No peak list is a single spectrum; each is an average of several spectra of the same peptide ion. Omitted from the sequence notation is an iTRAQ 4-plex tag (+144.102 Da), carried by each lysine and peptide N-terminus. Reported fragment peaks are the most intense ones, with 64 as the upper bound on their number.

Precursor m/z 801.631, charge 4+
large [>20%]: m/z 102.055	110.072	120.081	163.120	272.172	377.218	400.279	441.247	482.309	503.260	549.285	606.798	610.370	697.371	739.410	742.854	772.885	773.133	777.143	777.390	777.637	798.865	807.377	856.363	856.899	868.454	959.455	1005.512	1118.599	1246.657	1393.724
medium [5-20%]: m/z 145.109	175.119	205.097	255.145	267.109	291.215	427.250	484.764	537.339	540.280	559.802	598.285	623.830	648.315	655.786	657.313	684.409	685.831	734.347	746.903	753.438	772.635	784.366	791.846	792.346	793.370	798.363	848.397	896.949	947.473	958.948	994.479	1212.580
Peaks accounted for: 175.119 -> y1 +R, 272.172 -> y2 +P, 482.309 -> y4 +PL, 610.370 -> y5 +Q, 739.410 -> y6 +E, 868.454 -> y7 +E, 1005.512 -> y8 +H, 503.260 -> y8 2+, 1118.599 -> y9 +L, 559.802 -> y9 2+, 1246.657 -> y11 +GA, 623.830 -> y11 2+, 1393.724 -> y12 +F, 697.371 -> y12 2+, 746.903 -> y13 2+ +V, 896.949 -> y16 2+ +GNE, 947.473 -> y17 2+ +T, 400.279 -> b2 +VR, 537.339 -> b3 +H, 684.409 -> b4 +F, 655.786 -> b9 2+, 791.846 -> b12 2+ +TGN, 856.363 -> b13 2+ +E, 255.145 -> y2-NH3, 753.438 -> b5-H3PO4, 377.218 -> b5-H3PO4 2+, 441.247 -> b6-H3PO4 2+, 484.764 -> b7-H3PO4 2+, 549.285 -> b8-H3PO4 2+, 1212.580 -> b9-H3PO4, 606.798 -> b9-H3PO4 2+, 685.831 -> b11-H3PO4 2+, 742.854 -> b12-H3PO4 2+, 807.377 -> b13-H3PO4 2+, 856.899 -> b14-H3PO4 2+, 958.948 -> b16-H3PO4 2+, 994.479 -> b17-H3PO4 2+, 777.143 -> parent-H3PO4 4+, 205.097 -> internal FG, 267.109 -> internal HE, 102.055 -> imm. E, 110.072 -> imm. H, 120.081 -> imm. F, 145.109 -> tag ion, 777.390 -> parent-H3PO4 4+ iso1, 777.637 -> parent-H3PO4 4+ iso2, 792.346 -> b12 2+ iso1, 959.455 -> b16-H3PO4 2+ iso1
First choice: VRHFS[Phospho]QSEDTGNEVFGALHEEQPLPR
Probability: 98%
Elemental formula: C133[13C]3H208N40[15N]O47P | Calculated monoisotopic mass: 3202.4955 Da | Intensity explained: 86% | Protein's organism: Mus musculus | Residues whose order the peaks leave open: V1-R2, S5-D9, G11-N12, G16-A17, P23-L24

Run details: Sample organism: Mus musculus. The peptide ions were fragmented by HCD.